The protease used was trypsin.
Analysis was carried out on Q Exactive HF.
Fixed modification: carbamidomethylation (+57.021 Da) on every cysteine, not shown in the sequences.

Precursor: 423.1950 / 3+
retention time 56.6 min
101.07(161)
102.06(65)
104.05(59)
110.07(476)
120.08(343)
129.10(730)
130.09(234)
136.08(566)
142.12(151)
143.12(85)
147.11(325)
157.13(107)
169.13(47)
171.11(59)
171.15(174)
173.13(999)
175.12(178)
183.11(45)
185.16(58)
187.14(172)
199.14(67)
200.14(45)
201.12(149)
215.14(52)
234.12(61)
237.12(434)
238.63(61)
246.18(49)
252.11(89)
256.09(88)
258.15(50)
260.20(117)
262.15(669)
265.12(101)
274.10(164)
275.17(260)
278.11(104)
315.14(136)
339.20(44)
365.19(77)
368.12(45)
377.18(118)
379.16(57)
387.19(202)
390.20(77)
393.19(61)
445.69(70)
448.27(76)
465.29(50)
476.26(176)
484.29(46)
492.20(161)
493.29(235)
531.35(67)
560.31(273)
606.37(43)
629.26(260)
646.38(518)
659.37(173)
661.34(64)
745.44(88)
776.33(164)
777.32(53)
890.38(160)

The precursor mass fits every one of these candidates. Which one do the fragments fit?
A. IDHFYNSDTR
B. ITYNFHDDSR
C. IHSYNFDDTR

ITYNFHDDSR, option B. Count the b and y ions that match: 1 for A, 10 for B and 1 for C.

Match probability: 99%
Ions assigned:
ion	m/z
y1	175.12
y2	262.15
y3	377.18
y4	492.20
y5	629.26
y5++	315.14
y6	776.33
y7	890.38
y7++	445.69
b2	215.14
a2	187.14
internal HDD	368.12
internal TYN	379.16
Imm-H	110.07
Imm-F	120.08
Imm-Y	136.08
Looks chimeric with: KINHLVGLDGAK (3+, m/z 422.25): y1 147.11, y3 275.17, y4 390.20, b4 493.29, y6 560.31, b5 606.37, y7 659.37